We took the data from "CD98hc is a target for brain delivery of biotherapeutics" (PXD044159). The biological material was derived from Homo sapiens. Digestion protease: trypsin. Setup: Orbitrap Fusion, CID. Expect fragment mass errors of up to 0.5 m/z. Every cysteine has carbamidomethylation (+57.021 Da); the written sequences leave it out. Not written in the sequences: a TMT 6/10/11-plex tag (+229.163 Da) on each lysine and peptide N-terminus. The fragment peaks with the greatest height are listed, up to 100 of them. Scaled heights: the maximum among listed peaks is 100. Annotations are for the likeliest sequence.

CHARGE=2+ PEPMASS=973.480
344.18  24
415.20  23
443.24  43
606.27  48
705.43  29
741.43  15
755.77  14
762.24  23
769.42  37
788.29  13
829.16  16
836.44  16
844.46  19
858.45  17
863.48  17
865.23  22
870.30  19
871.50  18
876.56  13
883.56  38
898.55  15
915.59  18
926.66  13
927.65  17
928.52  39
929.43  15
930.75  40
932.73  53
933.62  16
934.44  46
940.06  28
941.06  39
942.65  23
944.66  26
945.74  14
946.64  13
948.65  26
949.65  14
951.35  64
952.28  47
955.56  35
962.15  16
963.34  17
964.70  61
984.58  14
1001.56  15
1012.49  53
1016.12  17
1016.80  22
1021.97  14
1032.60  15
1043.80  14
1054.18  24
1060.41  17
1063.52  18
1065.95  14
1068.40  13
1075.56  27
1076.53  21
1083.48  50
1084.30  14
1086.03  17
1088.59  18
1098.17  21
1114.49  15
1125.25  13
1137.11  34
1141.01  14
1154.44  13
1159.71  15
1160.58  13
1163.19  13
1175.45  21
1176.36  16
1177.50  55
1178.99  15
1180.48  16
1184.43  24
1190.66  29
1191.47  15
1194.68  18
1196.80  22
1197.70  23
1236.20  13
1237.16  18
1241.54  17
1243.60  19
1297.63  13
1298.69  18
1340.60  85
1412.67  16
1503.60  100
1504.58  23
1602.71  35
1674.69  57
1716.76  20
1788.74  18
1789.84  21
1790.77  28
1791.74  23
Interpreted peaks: [(705.43, "y6"), (762.24, "y7"), (863.48, "y8"), (934.44, "y9"), (1063.52, "y10"), (1177.50, "y11"), (1340.60, "y12"), (1503.60, "y13"), (1602.71, "y14"), (344.18, "b1"), (443.24, "b2"), (606.27, "b3"), (769.42, "b4"), (883.56, "b5"), (1012.49, "b6"), (1083.48, "b7"), (1184.43, "b8"), (1241.54, "b9"), (1298.69, "b10"), (1412.67, "b11"), (1674.69, "b13"), (415.20, "a2"), (741.43, "a4"), (964.70, "p-H2O^2"), (1084.30, "b7 M+1"), (1504.58, "y13 M+1")]
Proposed sequence: NVYYNEATGGNYVPR
Reliability: 99%
Elemental formula: C84[13C]4H129N22[15N]O27 | Monoisotopic mass: 1944.9533 Da | Protein match: Tubulin beta-4A chain (TUBB4A, P04350) | Position in protein: 48-62 | Species: Homo sapiens | Measured neutral mass: 1944.945 Da | Residues the ladder does not order: Y12-V13, P14-R15